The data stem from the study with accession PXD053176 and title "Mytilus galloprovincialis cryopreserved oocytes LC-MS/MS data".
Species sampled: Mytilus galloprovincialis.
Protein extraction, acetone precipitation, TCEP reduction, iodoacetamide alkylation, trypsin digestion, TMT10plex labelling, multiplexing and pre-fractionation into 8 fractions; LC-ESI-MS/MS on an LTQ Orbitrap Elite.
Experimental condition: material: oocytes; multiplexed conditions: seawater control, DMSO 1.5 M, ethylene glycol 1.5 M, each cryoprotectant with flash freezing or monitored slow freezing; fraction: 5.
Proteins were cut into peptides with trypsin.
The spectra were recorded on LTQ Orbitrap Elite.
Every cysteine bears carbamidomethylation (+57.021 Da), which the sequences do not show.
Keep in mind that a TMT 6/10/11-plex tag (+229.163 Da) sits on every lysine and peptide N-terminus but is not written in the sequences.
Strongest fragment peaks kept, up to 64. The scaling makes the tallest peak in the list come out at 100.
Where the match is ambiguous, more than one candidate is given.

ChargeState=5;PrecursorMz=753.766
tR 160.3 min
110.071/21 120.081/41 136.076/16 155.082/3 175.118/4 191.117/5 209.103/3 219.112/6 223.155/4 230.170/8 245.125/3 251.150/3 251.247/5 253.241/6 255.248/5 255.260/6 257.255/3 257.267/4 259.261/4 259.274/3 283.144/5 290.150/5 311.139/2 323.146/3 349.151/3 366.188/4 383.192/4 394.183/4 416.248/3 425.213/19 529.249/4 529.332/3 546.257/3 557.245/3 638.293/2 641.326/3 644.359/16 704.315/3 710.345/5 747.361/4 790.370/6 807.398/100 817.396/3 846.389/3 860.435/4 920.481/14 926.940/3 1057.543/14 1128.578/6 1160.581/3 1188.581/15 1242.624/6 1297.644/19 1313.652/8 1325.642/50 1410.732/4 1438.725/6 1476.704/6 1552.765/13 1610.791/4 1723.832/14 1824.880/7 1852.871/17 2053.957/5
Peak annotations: y1 (175.118), y3 (425.213), y6 (710.345), y7 (807.398), y8 (920.481), y9 (1057.543), y10 (1128.578), y11 (1242.624), y12 (1313.652), b1 (416.248), b2 (529.332), b3 (644.359), b5 (860.435), b8 (1188.581), b9 (1325.642), b10 (1438.725), b11 (1552.765), b13 (1723.832), b14 (1852.871), b14²⁺ (926.940), y2-NH3 (245.125), y7-NH3 (790.370), b16-NH3 (2053.957), a8 (1160.581), a9 (1297.644), a10 (1410.732), a14 (1824.880), int PG (155.082), int FA-CO (191.117), int AH (209.103), int FA (219.112), int HI-CO (223.155), int HI (251.150), int FY-CO (283.144), int FAA (290.150), int FY (311.139), int NAH (323.146), int YAN (349.151), int PGLD (383.192), int ANAH (394.183), int PGLDY (546.257), immonium H (110.071), immonium F (120.081), immonium Y (136.076), intact tag (230.170)
Peptide call: WIDTDRDGHINGNEFAAFYANAHIPGLDYSR
Certainty: 0.99
Molecular formula: C166[13C]4H243N46[15N]O51; Theoretical neutral mass: 3763.7971 Da; Share of listed intensity explained: 88%; Stretches of unproven order: T4-D5, R6-G8, G12-N13, F15-Y19, G26-D28, Y29-S30